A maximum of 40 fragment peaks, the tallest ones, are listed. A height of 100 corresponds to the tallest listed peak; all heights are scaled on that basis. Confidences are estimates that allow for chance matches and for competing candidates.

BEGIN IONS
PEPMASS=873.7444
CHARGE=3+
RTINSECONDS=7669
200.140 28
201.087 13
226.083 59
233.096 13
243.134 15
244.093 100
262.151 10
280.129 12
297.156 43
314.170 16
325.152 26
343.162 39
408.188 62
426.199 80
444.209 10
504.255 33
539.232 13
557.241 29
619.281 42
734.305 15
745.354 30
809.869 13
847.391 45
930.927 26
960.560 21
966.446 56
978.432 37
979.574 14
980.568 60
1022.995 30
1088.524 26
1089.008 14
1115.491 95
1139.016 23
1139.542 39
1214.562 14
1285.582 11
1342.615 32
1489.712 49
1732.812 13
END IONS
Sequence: ENVTMLAELEFGAVHMLDDQNSR [near certain, 99%]
PTMs: none | Formula: C110H175N31O39S2 | Calculated monoisotopic mass: 2618.2105 Da | Mass error: +0.3 ppm | Cleavages seen: 18 of 22 | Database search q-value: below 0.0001 | From protein: Outer membrane protein assembly factor BamA (bamA, A1B971) | Protein positions: 625-647 | Measured neutral mass: 2618.211 Da | Stretches of unproven order: E1-N2, E8-L9, Q20-N21, S22-R23
Marked peaks:
b_2: 244.09
y_9: 1115.49
b_4-18: 426.20
b_2-18: 226.08
y_17^2: 966.45
y_7: 847.39
y_5: 619.28
b_3: 343.16
y_8: 978.43
y_4: 504.26
y_12: 1342.62
y_13^2: 745.35
y_18^2: 1023.00
b_5-18: 557.24
y_16^2: 930.93
b_3-18: 325.15
y_19^2: 1088.52
internal-LAE: 314.17
y_6: 734.31
internal-EL: 243.13
y_10: 1214.56
y_14^2: 809.87
internal-AE: 201.09
internal-TM: 233.10
y_11: 1285.58
y_2: 262.15
b_4: 444.21

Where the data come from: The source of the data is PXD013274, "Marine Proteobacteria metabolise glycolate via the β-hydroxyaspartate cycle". The sample comes from Paracoccus denitrificans PD1222. Conditions of this sample: strain: PD1222; material: cells; time: mid-exponential phase; extract: SDS lysate, tryptic peptides (SP3). The protease used was trypsin. The peptides were measured on Q Exactive.